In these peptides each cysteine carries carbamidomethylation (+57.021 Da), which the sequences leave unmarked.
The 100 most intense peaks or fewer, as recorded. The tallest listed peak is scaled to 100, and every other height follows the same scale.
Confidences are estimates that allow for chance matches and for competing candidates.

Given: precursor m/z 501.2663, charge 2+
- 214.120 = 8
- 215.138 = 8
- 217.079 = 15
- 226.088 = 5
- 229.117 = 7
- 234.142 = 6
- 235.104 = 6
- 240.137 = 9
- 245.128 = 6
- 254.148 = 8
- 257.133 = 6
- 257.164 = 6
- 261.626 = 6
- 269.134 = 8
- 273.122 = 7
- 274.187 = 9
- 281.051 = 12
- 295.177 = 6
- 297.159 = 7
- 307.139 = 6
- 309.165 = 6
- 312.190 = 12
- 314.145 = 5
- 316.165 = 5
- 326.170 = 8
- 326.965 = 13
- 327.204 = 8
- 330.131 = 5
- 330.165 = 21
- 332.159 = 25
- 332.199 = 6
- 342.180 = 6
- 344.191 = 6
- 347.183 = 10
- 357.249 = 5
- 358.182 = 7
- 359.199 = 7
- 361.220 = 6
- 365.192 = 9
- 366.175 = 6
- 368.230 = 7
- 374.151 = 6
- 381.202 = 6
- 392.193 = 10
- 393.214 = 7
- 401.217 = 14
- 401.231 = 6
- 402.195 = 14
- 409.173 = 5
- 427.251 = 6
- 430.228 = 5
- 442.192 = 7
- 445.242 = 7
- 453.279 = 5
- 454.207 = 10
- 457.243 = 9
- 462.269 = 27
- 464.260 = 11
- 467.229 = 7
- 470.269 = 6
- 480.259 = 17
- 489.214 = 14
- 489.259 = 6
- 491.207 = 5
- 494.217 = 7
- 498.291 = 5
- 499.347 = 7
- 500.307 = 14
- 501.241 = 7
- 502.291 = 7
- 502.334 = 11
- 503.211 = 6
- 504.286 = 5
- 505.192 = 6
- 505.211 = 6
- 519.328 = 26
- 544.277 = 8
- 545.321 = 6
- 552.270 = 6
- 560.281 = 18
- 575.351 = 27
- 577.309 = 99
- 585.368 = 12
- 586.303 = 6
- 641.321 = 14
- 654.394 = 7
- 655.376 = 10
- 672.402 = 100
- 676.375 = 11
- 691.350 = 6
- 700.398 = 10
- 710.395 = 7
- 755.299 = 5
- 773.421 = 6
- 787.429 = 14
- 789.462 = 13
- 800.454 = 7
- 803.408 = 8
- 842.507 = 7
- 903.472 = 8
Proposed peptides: {"VDDPLTSVR": 0.99}
Modifications: none
Calculated monoisotopic mass: 1000.5189 Da
Error: -0.9 ppm
Share of listed intensity explained: 25%
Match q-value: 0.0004
Precursor neutral mass: 1000.518 Da
Order taken from the database: V1-D2, V8-R9
Fragment annotation:
| m/z | ion |
|---|---|
| 257.164 | y2-NH3+ |
| 274.187 | y2+ |
| 312.190 | int(PLT) |
| 326.170 | int(DPL) |
| 330.131 | b3+ |
| 344.191 | y3-NH3+ |
| 361.220 | y3+ |
| 409.173 | b4-H2O+ |
| 445.242 | y4-NH3+ |
| 462.269 | y4+ |
| 498.291 | int(PLTSV) |
| 575.351 | y5+ |
| 641.321 | b6+ |
| 654.394 | y6-H2O+ |
| 655.376 | y6-NH3+ |
| 672.402 | y6+ |
| 787.429 | y7+ |

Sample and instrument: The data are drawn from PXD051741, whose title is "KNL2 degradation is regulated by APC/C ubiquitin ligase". Biological source: Arabidopsis thaliana. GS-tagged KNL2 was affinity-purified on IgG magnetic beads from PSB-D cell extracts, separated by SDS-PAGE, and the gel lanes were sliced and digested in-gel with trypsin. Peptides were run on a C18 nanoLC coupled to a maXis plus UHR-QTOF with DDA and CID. Recorded for this sample: extract: IgG bead affinity purification, in-gel tryptic digest. Proteins were digested with trypsin. The experiment used maXis as its mass spectrometer.